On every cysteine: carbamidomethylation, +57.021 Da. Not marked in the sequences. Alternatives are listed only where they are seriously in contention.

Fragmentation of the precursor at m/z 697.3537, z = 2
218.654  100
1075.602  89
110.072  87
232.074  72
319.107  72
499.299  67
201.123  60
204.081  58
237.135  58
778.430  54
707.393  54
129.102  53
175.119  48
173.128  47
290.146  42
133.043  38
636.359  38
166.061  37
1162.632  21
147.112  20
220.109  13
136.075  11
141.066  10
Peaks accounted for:
imm H 110.072
a1+ 133.043
int. SL-CO 173.128
y1+ 175.119
int. SL 201.123
a2+ 204.081
b2+ 232.074
b3+ 319.107
y5+ 499.299
y6+ 636.359
y7+ 707.393
y8+ 778.430
y11+ 1075.602
y12+ 1162.632
Putative IDs:
1. CASPSLAAHGPLGR | 99%
Modified residues: only the fixed ones; Formula: C58H96N20O18S; Mass error: -0.3 ppm; Matched intensity: 70%; Backbone bonds with an ion: 7 of 13; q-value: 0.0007; From protein: Platelet glycoprotein IX (GP9, P14770); Neutral mass: 1392.693 Da

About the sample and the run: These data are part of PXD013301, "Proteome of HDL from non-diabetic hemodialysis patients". The analysed material came from Homo sapiens. The study characterises the protein composition of HDL particles isolated from plasma of non-diabetic hemodialysis patients and compares it with HDL from healthy potential kidney donors. Label-free quantification identifies HDL proteins that are more or less abundant in hemodialysis patients. Digest: trypsin. MS used: Q Exactive.